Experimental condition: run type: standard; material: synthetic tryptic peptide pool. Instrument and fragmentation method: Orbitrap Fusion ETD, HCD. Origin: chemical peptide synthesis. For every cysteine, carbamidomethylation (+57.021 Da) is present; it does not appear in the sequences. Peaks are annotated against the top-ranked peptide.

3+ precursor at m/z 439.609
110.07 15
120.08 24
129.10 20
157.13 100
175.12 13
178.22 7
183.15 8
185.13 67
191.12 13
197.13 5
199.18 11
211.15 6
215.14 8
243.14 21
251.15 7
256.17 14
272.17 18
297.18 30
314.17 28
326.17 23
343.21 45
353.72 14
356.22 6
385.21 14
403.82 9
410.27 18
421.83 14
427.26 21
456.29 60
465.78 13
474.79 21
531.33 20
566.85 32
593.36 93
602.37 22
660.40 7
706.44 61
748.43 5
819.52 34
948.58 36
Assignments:
Imm-H 110.07
internal AL-CO 157.13
y1 175.12
internal AL 185.13
internal LE-CO 215.14
internal LE 243.14
internal LH 251.15
b3 256.17
y2 272.17
y5++ 297.18
internal ALE 314.17
y3 343.21
y6++ 353.72
internal LEL 356.22
b4 385.21
y7++ 410.27
internal ALEL 427.26
y4 456.29
y9++ 531.33
y5 593.36
y6 706.44
y7 819.52
Suggested sequence: AALELILHLAPR
Probability: 85%
Alternative assignments: ALAELILHLAPR 10%
PTMs: none
Elemental formula: C61H105N17O15
Share of listed intensity explained: 72%
Neutral mass: 1315.805 Da